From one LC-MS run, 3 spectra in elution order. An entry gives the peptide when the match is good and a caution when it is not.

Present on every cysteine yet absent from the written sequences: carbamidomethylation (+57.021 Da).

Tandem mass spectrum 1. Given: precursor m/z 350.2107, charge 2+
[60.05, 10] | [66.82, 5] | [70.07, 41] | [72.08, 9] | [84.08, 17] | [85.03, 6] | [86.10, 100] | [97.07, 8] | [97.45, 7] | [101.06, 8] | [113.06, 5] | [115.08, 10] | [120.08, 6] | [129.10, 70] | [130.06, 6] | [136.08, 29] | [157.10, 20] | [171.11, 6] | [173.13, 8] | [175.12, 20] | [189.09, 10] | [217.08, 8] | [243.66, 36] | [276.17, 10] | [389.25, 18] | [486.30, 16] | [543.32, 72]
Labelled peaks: no ion series assigned
Leading candidate: unknown

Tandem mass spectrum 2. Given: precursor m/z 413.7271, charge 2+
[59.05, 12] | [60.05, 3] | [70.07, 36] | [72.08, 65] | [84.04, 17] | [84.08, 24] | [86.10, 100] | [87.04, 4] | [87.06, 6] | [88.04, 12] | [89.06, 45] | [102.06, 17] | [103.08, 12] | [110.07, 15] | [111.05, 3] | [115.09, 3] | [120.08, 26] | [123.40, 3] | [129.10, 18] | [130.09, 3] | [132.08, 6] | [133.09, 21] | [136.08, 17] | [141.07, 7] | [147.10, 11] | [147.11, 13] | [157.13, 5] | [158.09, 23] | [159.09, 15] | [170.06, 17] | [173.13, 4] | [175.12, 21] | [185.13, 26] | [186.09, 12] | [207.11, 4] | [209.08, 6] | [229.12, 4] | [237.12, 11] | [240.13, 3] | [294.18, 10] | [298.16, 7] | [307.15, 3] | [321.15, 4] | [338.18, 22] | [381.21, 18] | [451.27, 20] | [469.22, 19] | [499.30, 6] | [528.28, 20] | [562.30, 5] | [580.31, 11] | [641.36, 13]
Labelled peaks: 147.11 y1 | 294.18 y2 | 381.21 y3 | 528.28 y4 | 641.36 y5 | 186.09 b2 | 129.10 y1-H2O | 130.09 y1-NH3 | 87.06 a1 | 158.09 a2 | 60.05 imm S | 84.08 imm K-NH3 | 86.10 imm L/I | 120.08 imm F
Leading candidate: NAIFSFK
Confidence: 0.90
Runners-up: none close
Theoretical neutral mass: 825.4385 Da
Bond coverage: 5 of 6
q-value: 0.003
Species: Plasmodium berghei
Stretches of unproven order: N1-A2

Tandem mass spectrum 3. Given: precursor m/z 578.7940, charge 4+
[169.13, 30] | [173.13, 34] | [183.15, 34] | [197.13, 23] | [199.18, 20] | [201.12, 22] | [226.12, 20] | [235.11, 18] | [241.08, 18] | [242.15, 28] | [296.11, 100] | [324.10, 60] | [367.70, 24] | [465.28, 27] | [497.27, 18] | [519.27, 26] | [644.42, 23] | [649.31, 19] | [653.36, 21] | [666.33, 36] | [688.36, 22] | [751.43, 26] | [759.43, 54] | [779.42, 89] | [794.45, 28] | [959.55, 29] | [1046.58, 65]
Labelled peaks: no ion series assigned
Leading candidate: unidentified

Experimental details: Digestion protease: trypsin. Instrument | Q Exactive Plus.